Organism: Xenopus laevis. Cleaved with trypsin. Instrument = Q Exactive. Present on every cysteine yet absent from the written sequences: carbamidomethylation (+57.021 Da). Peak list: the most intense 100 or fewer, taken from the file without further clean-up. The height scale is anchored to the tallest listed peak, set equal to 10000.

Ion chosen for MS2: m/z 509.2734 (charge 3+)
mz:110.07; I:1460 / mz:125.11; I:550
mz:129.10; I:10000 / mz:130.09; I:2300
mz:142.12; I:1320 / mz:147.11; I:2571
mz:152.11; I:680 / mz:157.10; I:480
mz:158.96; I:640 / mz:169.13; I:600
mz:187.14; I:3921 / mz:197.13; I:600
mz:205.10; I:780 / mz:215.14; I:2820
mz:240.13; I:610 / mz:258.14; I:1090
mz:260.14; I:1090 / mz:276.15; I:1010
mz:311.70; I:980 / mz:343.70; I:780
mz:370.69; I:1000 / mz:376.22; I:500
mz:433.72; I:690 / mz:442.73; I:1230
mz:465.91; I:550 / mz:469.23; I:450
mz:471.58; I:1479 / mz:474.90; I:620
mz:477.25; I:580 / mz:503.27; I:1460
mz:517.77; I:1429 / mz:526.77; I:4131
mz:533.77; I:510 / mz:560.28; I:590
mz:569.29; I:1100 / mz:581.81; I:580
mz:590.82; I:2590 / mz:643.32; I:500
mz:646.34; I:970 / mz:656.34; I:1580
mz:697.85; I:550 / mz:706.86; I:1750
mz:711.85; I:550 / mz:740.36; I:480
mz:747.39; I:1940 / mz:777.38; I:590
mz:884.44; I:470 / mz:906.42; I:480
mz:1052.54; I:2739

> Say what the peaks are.
147.11 is y1 +K, 276.15 is y2 +E, 646.34 is y6, 747.39 is y7 +T, 442.73 is y8++ +H, 1052.54 is y10 +PA, 526.77 is y10++, 590.82 is y11++ +K, 656.34 is y12++ +M, 706.86 is y13++ +T, 471.58 is y13+++, 215.14 is b2 +LT, 533.77 is b10++, 569.29 is b11++ +A, 129.10 is y1-H2O, 258.14 is y2-H2O, 433.72 is y8-H2O++, 517.77 is y10-H2O++, 581.81 is y11-H2O++, 697.85 is y13-H2O++, 197.13 is b2-H2O, 560.28 is b11-H2O++, 187.14 is a2, 503.27 is p-H2O+++, 260.14 is int MK, 110.07 is Imm-H

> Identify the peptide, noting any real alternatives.
1. LTMKPAHTEGAIEK (prob. 99%)